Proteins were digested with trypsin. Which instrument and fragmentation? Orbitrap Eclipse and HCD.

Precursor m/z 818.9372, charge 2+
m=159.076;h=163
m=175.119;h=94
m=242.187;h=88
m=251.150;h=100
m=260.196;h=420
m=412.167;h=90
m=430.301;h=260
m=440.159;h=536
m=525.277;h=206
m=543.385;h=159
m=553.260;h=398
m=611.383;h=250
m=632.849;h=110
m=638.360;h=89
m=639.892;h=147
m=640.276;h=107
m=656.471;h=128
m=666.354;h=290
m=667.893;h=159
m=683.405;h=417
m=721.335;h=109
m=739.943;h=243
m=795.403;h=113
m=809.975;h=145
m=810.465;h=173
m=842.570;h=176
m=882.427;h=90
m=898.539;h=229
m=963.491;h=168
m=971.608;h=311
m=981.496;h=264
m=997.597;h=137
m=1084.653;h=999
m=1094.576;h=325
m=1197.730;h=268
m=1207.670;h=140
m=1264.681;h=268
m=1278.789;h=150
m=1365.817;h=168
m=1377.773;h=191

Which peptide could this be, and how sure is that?
#1 (ac)-MEHLSVELLTGPLR: secure

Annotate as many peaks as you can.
{"y10": 1084.653, "b3": 440.159, "b9": 1094.576, "y11": 1197.730, "y8": 898.539, "y12++": 667.893, "y9": 997.597, "b6-H2O": 721.335, "b5": 640.276, "y1": 175.119, "a3": 412.167}
Probable co-eluting peptide: SALSGHLESVILGLLK (2+, m/z 818.98): b2 159.076, y2 260.196, y4 430.301, y5 543.385, y6 656.471, b7 666.354, b8 795.403, y8 842.570, b10 981.496, b12 1207.670, y12 1278.789, y13 1365.817, b14 1377.773